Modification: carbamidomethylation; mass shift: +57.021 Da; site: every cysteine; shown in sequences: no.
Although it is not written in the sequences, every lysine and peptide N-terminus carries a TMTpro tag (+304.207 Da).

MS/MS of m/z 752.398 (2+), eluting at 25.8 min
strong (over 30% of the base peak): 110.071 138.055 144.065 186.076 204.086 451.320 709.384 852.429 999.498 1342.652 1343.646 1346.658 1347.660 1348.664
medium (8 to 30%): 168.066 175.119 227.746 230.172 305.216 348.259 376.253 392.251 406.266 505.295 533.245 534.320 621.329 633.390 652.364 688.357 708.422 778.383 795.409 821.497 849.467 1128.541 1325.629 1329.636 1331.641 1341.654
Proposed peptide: AEFGPPGPGAGSR
Estimated probability: 90%
Elemental formula: C60[13C]7H103N17[15N]2O20
Bonds covered: 5 of 12
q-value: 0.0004
Source protein: Aminopeptidase B (RNPEP, Q9H4A4)
Residues: 45-57
Protein's organism: Homo sapiens
Measured neutral mass: 1502.781 Da
Fragment assignments: 175.119 y1, 305.216 whole tag, 348.259 a1, 376.253 b1, 505.295 b2, 652.364 b3, 709.384 b4, 778.383 y9-NH3, 795.409 y9, 852.429 y10, 999.498 y11, 1128.541 y12

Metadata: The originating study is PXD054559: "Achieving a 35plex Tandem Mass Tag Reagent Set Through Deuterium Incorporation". Origin (species): Homo sapiens. Sample conditions: material: cells. Proteolytic enzyme: trypsin. Fragmentation type: HCD.